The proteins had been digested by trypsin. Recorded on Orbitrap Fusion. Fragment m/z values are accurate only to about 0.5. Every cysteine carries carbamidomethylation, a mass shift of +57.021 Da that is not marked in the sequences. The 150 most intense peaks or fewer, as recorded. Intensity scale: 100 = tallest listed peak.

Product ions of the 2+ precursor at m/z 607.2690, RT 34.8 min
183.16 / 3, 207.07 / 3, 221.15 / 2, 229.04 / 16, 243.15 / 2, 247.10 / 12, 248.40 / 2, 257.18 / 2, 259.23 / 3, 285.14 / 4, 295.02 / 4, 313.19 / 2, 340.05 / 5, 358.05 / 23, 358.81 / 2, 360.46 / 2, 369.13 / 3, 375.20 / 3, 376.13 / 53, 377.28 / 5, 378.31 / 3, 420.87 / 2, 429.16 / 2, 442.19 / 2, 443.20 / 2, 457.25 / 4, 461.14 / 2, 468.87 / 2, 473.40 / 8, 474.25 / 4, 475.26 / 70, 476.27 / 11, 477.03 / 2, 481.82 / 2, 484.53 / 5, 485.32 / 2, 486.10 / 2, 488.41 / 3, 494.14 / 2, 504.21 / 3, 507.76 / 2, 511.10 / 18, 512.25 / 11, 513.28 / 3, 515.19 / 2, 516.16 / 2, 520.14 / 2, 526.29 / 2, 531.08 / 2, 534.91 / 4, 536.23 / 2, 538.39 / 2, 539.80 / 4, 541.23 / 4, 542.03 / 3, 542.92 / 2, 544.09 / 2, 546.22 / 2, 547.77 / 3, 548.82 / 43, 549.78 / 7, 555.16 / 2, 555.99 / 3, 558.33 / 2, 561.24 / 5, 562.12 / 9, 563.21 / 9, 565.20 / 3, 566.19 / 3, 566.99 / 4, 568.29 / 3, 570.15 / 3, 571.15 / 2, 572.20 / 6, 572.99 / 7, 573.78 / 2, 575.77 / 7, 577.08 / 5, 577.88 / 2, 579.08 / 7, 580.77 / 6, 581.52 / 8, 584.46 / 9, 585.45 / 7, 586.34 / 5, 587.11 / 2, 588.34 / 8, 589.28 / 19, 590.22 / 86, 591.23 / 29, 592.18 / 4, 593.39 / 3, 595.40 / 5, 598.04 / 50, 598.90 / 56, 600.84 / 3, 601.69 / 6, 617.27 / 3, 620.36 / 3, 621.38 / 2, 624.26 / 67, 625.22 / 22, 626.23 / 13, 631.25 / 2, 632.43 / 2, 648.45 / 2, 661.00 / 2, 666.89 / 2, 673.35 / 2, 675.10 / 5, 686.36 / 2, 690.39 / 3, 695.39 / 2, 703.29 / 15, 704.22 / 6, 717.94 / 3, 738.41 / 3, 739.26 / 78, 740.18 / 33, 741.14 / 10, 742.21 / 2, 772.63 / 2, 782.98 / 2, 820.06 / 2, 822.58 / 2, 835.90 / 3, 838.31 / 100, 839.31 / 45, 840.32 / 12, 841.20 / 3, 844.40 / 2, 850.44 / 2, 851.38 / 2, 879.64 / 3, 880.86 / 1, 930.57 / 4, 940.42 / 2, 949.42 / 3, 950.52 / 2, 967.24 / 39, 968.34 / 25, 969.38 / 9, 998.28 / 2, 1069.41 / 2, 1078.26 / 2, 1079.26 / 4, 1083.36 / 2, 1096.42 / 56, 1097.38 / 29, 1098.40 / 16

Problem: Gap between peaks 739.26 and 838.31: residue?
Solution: The step is 99.05; valine (V) has residue mass 99.07 and matches it.

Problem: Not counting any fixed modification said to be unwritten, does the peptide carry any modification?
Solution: Yes, the following: oxidation on M4.

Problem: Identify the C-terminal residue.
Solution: The residue is valine (V).

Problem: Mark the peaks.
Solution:
247.10 → y2
376.13 → y3
475.26 → y4
590.22 → y5
703.29 → y6
511.10 → b4
624.26 → b5
739.26 → b6
838.31 → b7
967.24 → b8
1096.42 → b9
229.04 → y2-H2O
358.05 → y3-H2O
572.20 → y5-H2O
949.42 → b8-H2O
598.04 → p-H2O 2+
377.28 → y3 M+1
476.27 → y4 M+1
591.23 → y5 M+1
625.22 → b5 M+1
704.22 → y6 M+1
740.18 → b6 M+1
839.31 → b7 M+1
968.34 → b8 M+1
1097.38 → b9 M+1

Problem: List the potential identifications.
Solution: TDFM(+15.99)LDVEEV
Conf.: 99%

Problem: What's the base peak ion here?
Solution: You are looking at b7 at m/z 838.31, which corresponds to the first 7 residues (TDFMLDV), charge 1+.

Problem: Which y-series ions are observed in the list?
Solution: y2, y3, y4, y5 and y6.

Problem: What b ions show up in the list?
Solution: b4, b5, b6, b7, b8 and b9.